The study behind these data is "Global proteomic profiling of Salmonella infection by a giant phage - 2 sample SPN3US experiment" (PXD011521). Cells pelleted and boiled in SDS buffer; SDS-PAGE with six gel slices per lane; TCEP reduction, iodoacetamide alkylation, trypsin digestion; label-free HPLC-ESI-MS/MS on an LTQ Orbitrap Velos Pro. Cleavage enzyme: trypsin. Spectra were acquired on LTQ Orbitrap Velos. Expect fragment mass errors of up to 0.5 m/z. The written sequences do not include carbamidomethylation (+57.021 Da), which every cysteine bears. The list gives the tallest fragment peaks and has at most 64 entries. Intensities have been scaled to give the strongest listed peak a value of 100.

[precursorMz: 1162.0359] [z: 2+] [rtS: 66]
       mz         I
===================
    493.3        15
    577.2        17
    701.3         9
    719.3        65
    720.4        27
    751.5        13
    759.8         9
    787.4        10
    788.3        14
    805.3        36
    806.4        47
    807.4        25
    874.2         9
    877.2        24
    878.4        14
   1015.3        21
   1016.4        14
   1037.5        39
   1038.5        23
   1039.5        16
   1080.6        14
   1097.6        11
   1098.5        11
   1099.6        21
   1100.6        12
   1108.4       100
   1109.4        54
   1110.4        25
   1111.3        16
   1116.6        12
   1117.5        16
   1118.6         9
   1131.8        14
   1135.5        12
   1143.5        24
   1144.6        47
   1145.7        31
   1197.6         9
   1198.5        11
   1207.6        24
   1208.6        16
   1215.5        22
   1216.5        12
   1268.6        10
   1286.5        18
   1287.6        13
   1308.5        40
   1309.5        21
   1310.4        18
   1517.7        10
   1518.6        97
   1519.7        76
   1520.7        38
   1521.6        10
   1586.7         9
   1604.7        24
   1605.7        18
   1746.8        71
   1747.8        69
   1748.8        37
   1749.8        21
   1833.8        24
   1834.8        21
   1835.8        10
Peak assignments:
493.3 → y5
577.2 → b5
701.3 → y7-H2O
719.3 → y7
720.4 → y7 M+1
759.8 → y15^2
787.4 → b7-H2O
788.3 → b7-NH3 or y8-H2O
805.3 → b7
806.4 → y8
807.4 → y8 M+1
1015.3 → b9
1016.4 → b9 M+1
1037.5 → y10
1038.5 → y10 M+1
1080.6 → y21^2
1098.5 → b10-H2O
1099.6 → b10-NH3
1100.6 → b10-NH3 M+1
1108.4 → y11
1109.4 → y11 M+1
1116.6 → b10
1197.6 → b11-H2O
1198.5 → b11-NH3
1207.6 → y12
1208.6 → y12 M+1
1215.5 → b11
1216.5 → b11 M+1
1268.6 → b12-H2O
1286.5 → b12
1287.6 → b12 M+1
1308.5 → y13
1309.5 → y13 M+1
1517.7 → b14
1518.6 → y15
1519.7 → y15 M+1
1586.7 → b15-H2O
1604.7 → b15
1605.7 → b15 M+1
1746.8 → y17
1747.8 → y17 M+1
1833.8 → y18
1834.8 → y18 M+1
First choice: YPTQSPMPLTVACASPEMASGK
Match confidence: 99%
Runners-up: none close
PTMs: only the fixed ones | Chemical formula: C99H159N25O33S3 | Mass error: -5.2 ppm | Share of listed intensity explained: 75% | Neutral mass: 2322.057 Da